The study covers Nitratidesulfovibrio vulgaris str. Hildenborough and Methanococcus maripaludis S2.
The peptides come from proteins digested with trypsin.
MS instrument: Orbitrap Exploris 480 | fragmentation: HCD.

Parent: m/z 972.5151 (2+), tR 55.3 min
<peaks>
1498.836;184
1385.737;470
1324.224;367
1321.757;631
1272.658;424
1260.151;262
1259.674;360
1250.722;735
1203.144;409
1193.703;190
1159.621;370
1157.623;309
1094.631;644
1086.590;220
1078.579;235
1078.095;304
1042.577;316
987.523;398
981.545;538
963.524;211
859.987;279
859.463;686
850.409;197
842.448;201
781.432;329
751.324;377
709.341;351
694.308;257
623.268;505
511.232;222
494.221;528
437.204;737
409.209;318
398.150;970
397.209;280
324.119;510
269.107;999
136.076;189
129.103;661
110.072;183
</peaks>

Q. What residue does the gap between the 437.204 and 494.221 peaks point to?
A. The residue matching the gap of 57.017 is glycine (G), residue mass 57.021.

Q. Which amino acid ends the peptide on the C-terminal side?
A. Lysine [K].

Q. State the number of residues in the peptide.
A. A total of 18 residues.

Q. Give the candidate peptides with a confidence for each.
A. (-17.03)-QDPLGEAGVISIFIDKMK, probability 99%

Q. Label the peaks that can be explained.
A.
* 781.432 = y(6)
* 981.545 = y(8)
* 1094.631 = y(9)
* 1193.703 = y(10)
* 1250.722 = y(11)
* 1321.757 = y(12)
* 324.119 = b(3)
* 437.204 = b(4)
* 494.221 = b(5)
* 623.268 = b(6)
* 694.308 = b(7)
* 751.324 = b(8)
* 129.103 = y(1)-H2O
* 409.209 = a(4)
* 397.209 = int PLGE
Further peaks fit a co-eluting peptide: MHELSYATSVLNAILDAVKQQEELGR/3 at m/z 972.51, with b(2) 269.107, b(3) 398.150, b(4) 511.232, y(8) 987.523, y(9) 1086.590, y(10) 1157.623, y(11) 1272.658, y(12) 1385.737